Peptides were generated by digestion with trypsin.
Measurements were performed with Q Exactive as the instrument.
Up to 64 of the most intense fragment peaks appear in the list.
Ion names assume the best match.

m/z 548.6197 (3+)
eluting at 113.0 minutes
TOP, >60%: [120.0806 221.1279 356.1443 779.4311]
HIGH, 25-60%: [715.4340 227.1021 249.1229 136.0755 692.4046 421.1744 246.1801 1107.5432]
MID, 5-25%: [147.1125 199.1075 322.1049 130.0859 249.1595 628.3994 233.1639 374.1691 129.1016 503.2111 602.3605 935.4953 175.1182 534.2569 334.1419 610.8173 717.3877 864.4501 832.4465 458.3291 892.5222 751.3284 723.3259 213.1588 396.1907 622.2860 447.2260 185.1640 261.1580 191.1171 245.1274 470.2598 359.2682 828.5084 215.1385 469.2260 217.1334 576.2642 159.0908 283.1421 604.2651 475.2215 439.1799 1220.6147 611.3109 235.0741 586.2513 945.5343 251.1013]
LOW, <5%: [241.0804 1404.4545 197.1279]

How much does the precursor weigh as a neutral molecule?
1642.837 Da, the result of (m/z minus 1.00728) times 3.

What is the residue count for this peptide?
A total of 14 residues.

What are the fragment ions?
immonium F: 120.08
immonium Y: 136.08
y1+: 175.12
a2+: 233.16
b2+: 261.16
y5+: 602.36
y11++: 610.82
y6+: 717.39
y7+: 864.45
y8+: 935.50
y10+: 1107.54
y11+: 1220.61

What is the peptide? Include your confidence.
IFYLGDAFDKDLAR [almost certain]
Likely co-fragmented peptide: TFFPEEISSM[+15.9949]VLVK/3 at m/z 548.28, with y1+ 147.11, y2+ 246.18, b2+ 249.12, b3+ 396.19, y4+ 458.33, b5+ 622.29, b6+ 751.33, y7+ 779.43